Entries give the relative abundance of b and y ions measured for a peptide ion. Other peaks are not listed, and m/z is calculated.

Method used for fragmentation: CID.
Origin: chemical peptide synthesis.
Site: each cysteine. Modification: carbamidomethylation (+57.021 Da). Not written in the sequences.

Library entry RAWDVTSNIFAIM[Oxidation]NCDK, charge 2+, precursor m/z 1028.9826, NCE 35
529.2518; 80 b(4),
536.2133; 10 y(4),
628.3202; 20 b(5),
683.2487; 40 y(5),
729.3679; 10 b(6),
796.3328; 20 y(6),
867.3699; 40 y(7),
930.4428; 20 b(8),
950.9320; 20 y(16)++,
955.9298; 30 b(16)++,
1014.4383; 50 y(8),
1043.5269; 40 b(9),
1190.5953; 60 b(10),
1261.6324; 50 b(11),
1374.7164; 100 b(12),
1521.7518; 10 b(13),
1528.7134; 50 y(13)

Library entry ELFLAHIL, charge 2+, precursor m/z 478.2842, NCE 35
243.1339; 7 b(2),
245.1860; 8 y(2),
356.1949; 5 b(6)++,
357.2209; 26 y(6)++,
382.2449; 39 y(3),
390.2024; 6 b(3),
412.7369; 23 b(7)++,
413.7629; 26 y(7)++,
453.2820; 100 y(4),
503.2864; 3 b(4),
566.3661; 34 y(5),
711.3824; 3 b(6),
713.4344; 20 y(6),
824.4665; 4 b(7)

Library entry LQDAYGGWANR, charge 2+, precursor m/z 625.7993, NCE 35
242.1499; 22 b(2),
289.1619; 5 y(2),
302.1535; 10 y(5)++,
357.1768; 16 b(3),
360.1990; 19 y(3),
412.1959; 4 y(7)++,
428.2140; 14 b(4),
447.7145; 2 y(8)++,
505.2279; 4 y(9)++,
546.2783; 26 y(4),
569.2573; 31 y(10)++,
591.2773; 28 b(5),
603.2997; 40 y(5),
648.2988; 6 b(6),
660.3212; 92 y(6),
705.3203; 9 b(7),
823.3846; 61 y(7),
891.3995; 8 b(8),
894.4217; 22 y(8),
962.4366; 7 b(9),
1009.4486; 100 y(9),
1076.4796; 4 b(10)

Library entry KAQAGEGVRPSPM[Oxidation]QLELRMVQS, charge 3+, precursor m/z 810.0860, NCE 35
449.2487; 9 b(9)++,
585.2991; 9 b(6),
674.3416; 9 y(11)++,
727.3644; 5 b(14)++,
733.4025; 32 y(6),
741.3890; 9 b(8),
766.3840; 9 y(13)++,
783.9065; 27 b(15)++,
844.4346; 14 y(14)++,
848.4278; 18 b(16)++,
862.4451; 9 y(7),
893.9688; 5 y(15)++,
897.4901; 5 b(9),
922.4795; 50 y(16)++,
975.5292; 9 y(8),
987.0008; 9 y(17)++,
994.5428; 9 b(10),
1015.5115; 73 y(18)++,
1051.0300; 73 y(19)++,
1098.0748; 9 b(20)++,
1115.0593; 50 y(20)++,
1150.5779; 100 y(21)++

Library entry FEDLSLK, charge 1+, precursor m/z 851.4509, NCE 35
260.1969; 8 y(2),
277.1183; 12 b(2),
347.2289; 48 y(3),
392.1452; 66 b(3),
460.3130; 95 y(4),
505.2293; 18 b(4),
575.3399; 100 y(5),
592.2613; 43 b(5),
704.3825; 6 y(6),
705.3454; 28 b(6)

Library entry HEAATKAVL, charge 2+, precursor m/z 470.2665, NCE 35
231.1703; 7 y(2),
267.1088; 28 b(2),
302.2074; 1 y(3),
319.6665; 8 b(6)++,
337.2158; 2 y(7)++,
338.1459; 6 b(3),
355.1850; 14 b(7)++,
404.7192; 100 b(8)++,
409.1830; 7 b(4),
430.3024; 2 y(4),
510.2307; 9 b(5),
531.3501; 3 y(5),
602.3872; 7 y(6),
638.3256; 16 b(6),
673.4243; 36 y(7),
709.3628; 6 b(7),
802.4669; 13 y(8),
808.4312; 2 b(8)

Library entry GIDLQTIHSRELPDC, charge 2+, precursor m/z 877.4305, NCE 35
286.1397; 3 b(3),
294.0754; 4 y(2),
391.1282; 45 y(3),
399.2238; 2 b(4),
504.2122; 7 y(4),
527.2824; 2 b(5),
561.3067; 2 b(10)++,
625.8280; 10 b(11)++,
628.3301; 4 b(6),
678.3223; 3 y(11)++,
682.3701; 30 b(12)++,
730.8964; 8 b(13)++,
734.8643; 23 y(12)++,
741.4141; 3 b(7),
788.4099; 38 b(14)++,
789.3560; 37 y(6),
792.3777; 8 y(13)++,
965.5051; 8 b(9),
1013.4469; 54 y(8),
1121.6062; 6 b(10),
1126.5310; 15 y(9),
1227.5786; 20 y(10),
1250.6488; 14 b(11),
1355.6372; 4 y(11),
1363.7328; 100 b(12)